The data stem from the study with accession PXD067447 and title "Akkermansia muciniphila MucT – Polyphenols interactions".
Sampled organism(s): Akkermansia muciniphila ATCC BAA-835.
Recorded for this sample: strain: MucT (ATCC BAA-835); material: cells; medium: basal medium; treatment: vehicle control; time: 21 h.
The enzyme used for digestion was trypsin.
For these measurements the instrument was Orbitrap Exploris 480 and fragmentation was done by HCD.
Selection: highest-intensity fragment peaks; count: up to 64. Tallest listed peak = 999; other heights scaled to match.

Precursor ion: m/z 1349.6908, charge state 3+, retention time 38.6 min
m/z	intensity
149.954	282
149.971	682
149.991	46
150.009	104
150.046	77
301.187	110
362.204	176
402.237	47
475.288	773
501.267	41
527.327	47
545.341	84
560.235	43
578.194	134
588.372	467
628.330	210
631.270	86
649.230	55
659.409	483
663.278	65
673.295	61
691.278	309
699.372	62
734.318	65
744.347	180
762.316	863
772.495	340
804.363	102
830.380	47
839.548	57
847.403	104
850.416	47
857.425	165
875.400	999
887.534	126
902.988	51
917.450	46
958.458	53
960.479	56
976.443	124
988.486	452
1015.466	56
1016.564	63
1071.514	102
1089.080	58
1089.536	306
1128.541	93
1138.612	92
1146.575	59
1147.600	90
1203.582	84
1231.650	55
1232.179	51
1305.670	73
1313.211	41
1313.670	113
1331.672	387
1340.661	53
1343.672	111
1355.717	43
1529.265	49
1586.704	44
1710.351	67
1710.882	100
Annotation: y6 628.33, parent-H2O³⁺ 1343.67, y3 301.19, y23-NH3²⁺ 1147.60, b11-NH3 1203.58, b33²⁺ 1710.35, y7 699.37, y30²⁺ 1529.27, y4 402.24, b5 501.27, y26²⁺ 1313.21
Peptide: SLTQAVDKFTESDNEATQTAAANLKKNLSSLAAPETPGK
Confidence: low, 60%
Lower-ranked matches: none found